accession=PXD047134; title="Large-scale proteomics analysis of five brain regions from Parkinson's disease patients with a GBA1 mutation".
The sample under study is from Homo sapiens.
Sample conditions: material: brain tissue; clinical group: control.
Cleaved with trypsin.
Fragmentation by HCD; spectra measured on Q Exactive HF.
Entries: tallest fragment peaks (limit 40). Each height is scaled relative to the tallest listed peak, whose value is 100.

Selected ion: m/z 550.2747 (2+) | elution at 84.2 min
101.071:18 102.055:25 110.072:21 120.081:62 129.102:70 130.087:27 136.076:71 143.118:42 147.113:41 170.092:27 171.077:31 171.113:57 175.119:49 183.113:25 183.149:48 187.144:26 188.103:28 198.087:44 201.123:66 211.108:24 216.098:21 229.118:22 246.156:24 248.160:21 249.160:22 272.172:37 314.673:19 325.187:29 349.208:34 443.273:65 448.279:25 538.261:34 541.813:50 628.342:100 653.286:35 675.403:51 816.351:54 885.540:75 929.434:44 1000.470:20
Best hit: VALYDYEAR 0.99
Modified residues: none
Mass error: +0.2 ppm
Intensity explained: 29%
Cleavage: one end was not made by the enzyme
Residues the ladder does not order: Y6-E7
Annotated peaks: 102.055 = imm E | 136.076 = imm Y | 143.118 = a2+ | 171.113 = b2+ | 175.119 = y1+ | 246.156 = y2+ | 538.261 = y4+ | 653.286 = y5+ | 816.351 = y6+ | 929.434 = y7+ | 1000.470 = y8+